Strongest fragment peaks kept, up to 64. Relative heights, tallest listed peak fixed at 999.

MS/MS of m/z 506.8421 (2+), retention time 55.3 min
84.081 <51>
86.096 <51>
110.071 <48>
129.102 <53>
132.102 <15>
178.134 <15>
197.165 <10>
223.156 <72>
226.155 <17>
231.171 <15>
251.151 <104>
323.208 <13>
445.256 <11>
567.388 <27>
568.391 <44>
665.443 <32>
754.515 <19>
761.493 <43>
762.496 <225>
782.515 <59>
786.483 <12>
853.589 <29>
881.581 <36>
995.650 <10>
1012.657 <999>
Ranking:
1) KLAIVSLGVI	doubtful
2) KLLKEAVVL	doubtful
The evidence is split between these peptides.
Matched peaks for the first candidate: 132.102 (y1), 231.171 (y2), 782.515 (b8), 881.581 (b9), 754.515 (a8), 853.589 (a9), 84.081 (immonium K-NH3), 86.096 (immonium L/I)

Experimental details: The sample under study is from Homo sapiens. Sample conditions: run type: fraction series; strain: SK-N-MC expressing HLA-A*02:01; material: cells; health: Ewing sarcoma; treatment: untreated; extract: HLA class I peptides (bb7.2 immunoprecipitation); fraction: 2. Protease digestion: not performed. Data were collected on Orbitrap Fusion.